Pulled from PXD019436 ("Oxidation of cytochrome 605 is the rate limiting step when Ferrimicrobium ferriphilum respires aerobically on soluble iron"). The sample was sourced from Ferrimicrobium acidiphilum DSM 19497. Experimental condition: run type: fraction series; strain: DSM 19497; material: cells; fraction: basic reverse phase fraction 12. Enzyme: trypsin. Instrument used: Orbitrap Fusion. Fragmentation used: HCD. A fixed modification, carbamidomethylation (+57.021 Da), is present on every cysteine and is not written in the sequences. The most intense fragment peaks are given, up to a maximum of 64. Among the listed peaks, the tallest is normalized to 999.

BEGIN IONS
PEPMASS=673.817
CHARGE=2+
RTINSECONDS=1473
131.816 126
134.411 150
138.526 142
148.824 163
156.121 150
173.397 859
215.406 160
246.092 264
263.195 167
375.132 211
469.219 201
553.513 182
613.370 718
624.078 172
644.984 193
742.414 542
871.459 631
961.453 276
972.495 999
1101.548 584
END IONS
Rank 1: MNETEQ[Deamidated]PVEIR - 99%
Chemical formula: C55H91N15O22S
Intensity explained: 43%
Bonds covered: 5 of 10
Organism: Ferrimicrobium acidiphilum
Observed mass: 1345.619 Da
Residues the ladder does not order: M1-N2, P7-R11
Peak assignments: y5 (613.370), y6 (742.414), y7 (871.459), y9 (1101.548), b2 (246.092), b3 (375.132)